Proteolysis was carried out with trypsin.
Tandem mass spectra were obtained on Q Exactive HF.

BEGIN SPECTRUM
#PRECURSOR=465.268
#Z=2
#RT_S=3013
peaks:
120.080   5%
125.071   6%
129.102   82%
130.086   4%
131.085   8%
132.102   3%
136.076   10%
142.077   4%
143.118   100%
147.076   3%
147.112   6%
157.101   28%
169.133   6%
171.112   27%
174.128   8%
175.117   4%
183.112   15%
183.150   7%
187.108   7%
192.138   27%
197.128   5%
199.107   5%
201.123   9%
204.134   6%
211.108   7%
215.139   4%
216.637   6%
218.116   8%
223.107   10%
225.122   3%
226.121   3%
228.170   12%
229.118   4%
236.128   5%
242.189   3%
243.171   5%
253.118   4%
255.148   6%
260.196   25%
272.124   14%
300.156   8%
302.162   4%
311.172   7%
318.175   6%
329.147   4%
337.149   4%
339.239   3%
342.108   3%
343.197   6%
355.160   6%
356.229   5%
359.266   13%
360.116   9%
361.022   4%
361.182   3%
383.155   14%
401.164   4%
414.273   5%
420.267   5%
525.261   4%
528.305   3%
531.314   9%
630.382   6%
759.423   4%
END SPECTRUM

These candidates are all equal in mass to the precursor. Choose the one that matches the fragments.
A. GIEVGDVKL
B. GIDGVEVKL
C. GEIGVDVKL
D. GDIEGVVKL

Best fit: A

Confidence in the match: near certain
Assignments:
| m/z | ion |
|---|---|
| 132.102 | y1 |
| 260.196 | y2 |
| 359.266 | y3 |
| 531.314 | y5 |
| 630.382 | y6 |
| 759.423 | y7 |
| 171.112 | b2 |
| 300.156 | b3 |
| 242.189 | y2-H2O |
| 243.171 | y2-NH3 |
| 143.118 | a2 |
| 272.124 | int. VGD |
| 343.197 | int. DVK |
| 401.164 | int. EVGD |